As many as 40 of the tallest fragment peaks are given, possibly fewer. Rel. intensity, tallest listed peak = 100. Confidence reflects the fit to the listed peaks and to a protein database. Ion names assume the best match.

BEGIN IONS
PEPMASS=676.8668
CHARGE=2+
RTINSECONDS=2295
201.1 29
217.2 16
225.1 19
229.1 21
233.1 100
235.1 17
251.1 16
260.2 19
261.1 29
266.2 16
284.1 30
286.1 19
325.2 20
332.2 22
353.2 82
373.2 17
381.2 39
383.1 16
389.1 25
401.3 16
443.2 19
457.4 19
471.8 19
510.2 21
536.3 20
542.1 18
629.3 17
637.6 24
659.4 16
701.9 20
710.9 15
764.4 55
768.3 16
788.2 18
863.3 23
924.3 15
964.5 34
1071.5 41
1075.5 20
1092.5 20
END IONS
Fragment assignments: 260.2 y2 +LK, 373.2 y3 +L, 536.3 y4 +Y, 764.4 y7 +GNG, 383.1 y7^2+, 964.5 y9 +TV, 1092.5 y10 +Q, 261.1 b2 +M[Oxidation]L, 389.1 b3 +Q, 629.3 b6-NH3, 233.1 a2, 1075.5 b10-H2O or y10-NH3
Possible identities:
1. M[Oxidation]LQTVGNGYLLK	0.99
PTMs: oxidation on M1 | Formula: C60H101N15O18S | Share of listed intensity explained: 37% | Cleavages seen: 6 of 11 | Residues whose order the peaks leave open: M1-L2, T4-V5, G6-G8, L11-K12

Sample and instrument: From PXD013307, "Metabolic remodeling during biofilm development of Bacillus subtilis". In terms of species, the sample is from Bacillus subtilis subsp. subtilis NCIB 3610 = ATCC 6051 = DSM 10. Protein digestion was performed with trypsin. Fragmentation type: HCD. The fragment scans are low resolution (about ±0.5 m/z).